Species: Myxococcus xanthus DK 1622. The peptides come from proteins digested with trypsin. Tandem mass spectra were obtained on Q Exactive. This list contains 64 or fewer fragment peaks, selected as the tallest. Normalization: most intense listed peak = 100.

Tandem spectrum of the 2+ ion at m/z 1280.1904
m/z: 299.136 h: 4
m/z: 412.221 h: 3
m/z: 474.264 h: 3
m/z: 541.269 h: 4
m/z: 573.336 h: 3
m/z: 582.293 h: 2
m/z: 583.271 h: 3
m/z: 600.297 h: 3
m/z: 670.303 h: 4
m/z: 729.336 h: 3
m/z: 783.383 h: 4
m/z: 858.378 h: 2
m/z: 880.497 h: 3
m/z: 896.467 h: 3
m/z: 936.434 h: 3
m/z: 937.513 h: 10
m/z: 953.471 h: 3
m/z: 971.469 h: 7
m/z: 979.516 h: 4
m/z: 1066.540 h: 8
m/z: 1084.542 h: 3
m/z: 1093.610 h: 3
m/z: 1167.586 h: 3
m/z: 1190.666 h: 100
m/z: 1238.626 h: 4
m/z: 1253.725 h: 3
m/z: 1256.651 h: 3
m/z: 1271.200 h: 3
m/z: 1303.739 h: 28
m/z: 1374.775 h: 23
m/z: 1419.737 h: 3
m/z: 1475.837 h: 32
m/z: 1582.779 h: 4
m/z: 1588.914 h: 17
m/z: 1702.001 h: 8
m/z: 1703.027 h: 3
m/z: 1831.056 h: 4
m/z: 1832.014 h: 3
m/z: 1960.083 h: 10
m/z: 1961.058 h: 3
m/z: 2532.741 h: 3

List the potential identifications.
TSPSNIEELLTALPGVGHAVVLGER [0.99]

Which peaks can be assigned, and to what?
- y12, 1190.666
- y15, 1475.837
- y13, 1303.739
- y14, 1374.775
- y16, 1588.914
- y9, 937.513
- y19, 1960.083
- y17, 1702.001
- b10-18, 1066.540
- b9, 971.469
- y18, 1831.056
- b12-18, 1238.626
- PSN internal, 299.136
- PSNIEE internal, 670.303
- y4, 474.264
- PSNI internal, 412.221
- b6-17, 583.271
- b6, 600.297
- b11-18, 1167.586
- b10, 1084.542
- b9-18, 953.471
- prec-18^2+, 1271.200
- b7, 729.336
- y11, 1093.610
- b12, 1256.651
- y8, 880.497
- y5, 573.336
- b8, 858.378
- b6-18, 582.293

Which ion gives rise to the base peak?
m/z 1190.666 represents y12, namely the last 12 residues (PGVGHAVVLGER), charge 1+.

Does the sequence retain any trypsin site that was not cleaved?
There are none.

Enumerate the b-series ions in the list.
b6, b7, b8, b9, b10 and b12.